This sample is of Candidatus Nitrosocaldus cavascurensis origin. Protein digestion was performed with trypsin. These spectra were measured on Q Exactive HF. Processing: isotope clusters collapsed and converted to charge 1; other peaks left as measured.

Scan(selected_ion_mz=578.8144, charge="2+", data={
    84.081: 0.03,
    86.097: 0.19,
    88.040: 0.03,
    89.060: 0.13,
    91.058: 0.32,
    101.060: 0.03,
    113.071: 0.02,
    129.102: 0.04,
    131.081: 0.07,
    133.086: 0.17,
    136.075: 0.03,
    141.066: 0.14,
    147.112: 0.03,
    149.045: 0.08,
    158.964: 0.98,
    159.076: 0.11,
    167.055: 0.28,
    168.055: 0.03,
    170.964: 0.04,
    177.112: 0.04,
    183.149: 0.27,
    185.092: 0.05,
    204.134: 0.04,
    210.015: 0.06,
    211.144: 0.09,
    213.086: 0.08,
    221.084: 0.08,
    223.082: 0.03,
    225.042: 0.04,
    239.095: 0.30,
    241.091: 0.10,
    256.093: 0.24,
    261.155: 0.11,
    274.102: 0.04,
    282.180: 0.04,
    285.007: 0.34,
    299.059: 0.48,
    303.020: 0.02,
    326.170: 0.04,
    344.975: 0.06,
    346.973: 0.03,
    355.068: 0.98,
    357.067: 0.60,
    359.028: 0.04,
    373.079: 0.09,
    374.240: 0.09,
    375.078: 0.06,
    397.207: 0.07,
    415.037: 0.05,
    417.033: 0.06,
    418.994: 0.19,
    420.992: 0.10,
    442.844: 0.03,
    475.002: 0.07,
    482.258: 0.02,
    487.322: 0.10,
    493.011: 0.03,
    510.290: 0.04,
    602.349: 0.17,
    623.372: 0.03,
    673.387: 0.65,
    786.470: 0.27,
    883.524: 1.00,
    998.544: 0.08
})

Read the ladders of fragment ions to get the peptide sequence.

The precursor at m/z 578.8144 with charge 2+ has a neutral mass of 1155.614 Da.

From a start of water plus a proton (19.018), the y ions read from the C-terminal end:
y1 147.112: +128.094 = K
y2 204.134: +57.022 = G
y3 261.155: +57.021 = G
y4 374.240: +113.085 = L/I
y5 487.322: +113.082 = L/I
y6 602.349: +115.027 = D
y7 673.387: +71.038 = A
y8 786.470: +113.083 = L/I
y9 883.524: +97.054 = P
y10 998.544: +115.020 = D
From the final y ion to the full peptide (MH+): 158.08 = possibly A + S, or G + T (order not shown)

b series, read from the N-terminus, beginning at a proton (1.007):
b2 159.076: +158.069 = possibly A + S, or G + T (order not shown)
b3 274.102: +115.026 = D

From these steps alone: <158.069>DPLADLLGGK. Read L as L or I.

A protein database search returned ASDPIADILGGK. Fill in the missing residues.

158.069 = AS (calculated 158.069)
Calculated mass 1155.614 Da; observed 1155.614 Da.

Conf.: 99%
Fragment annotation:
883.524  y9
673.387  y7
786.470  y8
256.093  b3-H2O
86.097  immonium L/I
602.349  y6
141.066  b2-H2O
261.155  y3
159.076  b2
487.322  y5
374.240  y4
998.544  y10
131.081  a2
397.207  internal-DPIA
510.290  internal-PIADI
326.170  internal-DPI
274.102  b3
129.102  y1-H2O
282.180  internal-PIA
204.134  y2
623.372  internal-PIADIL
147.112  y1
88.040  immonium D
84.081  immonium K-NH3